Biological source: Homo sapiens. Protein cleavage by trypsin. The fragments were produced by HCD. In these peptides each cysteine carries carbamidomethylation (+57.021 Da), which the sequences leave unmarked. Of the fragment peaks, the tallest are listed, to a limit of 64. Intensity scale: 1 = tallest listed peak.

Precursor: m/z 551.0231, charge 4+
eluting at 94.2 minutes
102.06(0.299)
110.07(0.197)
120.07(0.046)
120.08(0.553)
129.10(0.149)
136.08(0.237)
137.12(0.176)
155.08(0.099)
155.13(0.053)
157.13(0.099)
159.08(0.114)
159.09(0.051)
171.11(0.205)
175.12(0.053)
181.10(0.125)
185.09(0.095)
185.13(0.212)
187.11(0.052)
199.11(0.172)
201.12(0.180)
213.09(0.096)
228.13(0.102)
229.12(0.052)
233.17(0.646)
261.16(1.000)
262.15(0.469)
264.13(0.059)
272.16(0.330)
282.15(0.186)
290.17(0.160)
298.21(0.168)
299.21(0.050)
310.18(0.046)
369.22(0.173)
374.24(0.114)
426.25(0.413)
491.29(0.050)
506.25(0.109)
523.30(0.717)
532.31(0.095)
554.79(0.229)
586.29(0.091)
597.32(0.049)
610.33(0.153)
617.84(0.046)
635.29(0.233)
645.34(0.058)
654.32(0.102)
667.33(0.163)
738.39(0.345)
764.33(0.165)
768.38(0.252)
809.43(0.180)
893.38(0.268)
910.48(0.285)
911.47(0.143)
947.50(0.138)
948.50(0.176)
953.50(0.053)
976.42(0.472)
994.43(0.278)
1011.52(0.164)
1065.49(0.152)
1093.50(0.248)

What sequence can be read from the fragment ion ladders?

At charge 4+, a precursor m/z of 551.0231 gives a neutral mass of 2200.063 Da.

y ladder as read from the C-terminus, with water plus a proton (19.018) as the base:
y1 175.12: +156.10 = R
y3 369.22: +194.10 = possibly G + H, or P + P
y4 426.25: +57.03 = G
y5 523.30: +97.05 = P
y6 610.33: +87.03 = S
y(n) 738.39: +128.06 = possibly Q, or A + G
y(n) 809.43: +71.04 = A
y(n) 910.48: +101.05 = T
y(n) 1011.52: +101.04 = T
Difference between MH+ and the last y ion: 1189.55 = residues left unassigned

b ions read from the N-terminal end; the starting point is a proton (1.007):
b(n) 506.25: +505.24 = residues left unassigned
b(n) 635.29: +129.04 = E
b(n) 764.33: +129.04 = E
b(n) 893.38: +129.05 = E
b(n) 994.43: +101.05 = T
b(n) 1093.50: +99.07 = V

Between the cleavages of b 1093.50 and y 1011.52, by the precursor mass: 97.06 = P

So far the sequence reads <505.24>EEETVPTTA<128.06>SPG<194.10>R, with masses in place of the unread parts.

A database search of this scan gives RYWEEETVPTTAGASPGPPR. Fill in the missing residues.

RYW weighs 505.244, for the gap of 505.24.
GA weighs 128.059, for the gap of 128.06.
PP weighs 194.106, for the gap of 194.10.
Peptide mass: 2200.055 Da (calculated).

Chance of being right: 99%
Ions assigned: E immonium 102.06 | Y immonium 136.08 | internal PG 155.08 | internal AS 159.08 | W immonium 159.09 | internal PT-CO 171.11 | y1 175.12 | internal PT-H2O 181.10 | internal SP 185.09 | internal PT 199.11 | internal TV 201.12 | y5^2 262.15 | y3 369.22 | y4 426.25 | b3 506.25 | y5 523.30 | y12^2 554.79 | y6 610.33 | b4 635.29 | y8 738.39 | b5 764.33 | y9 809.43 | b6 893.38 | y10 910.48 | b7-H2O 976.42 | b7 994.43 | y11 1011.52 | b8 1093.50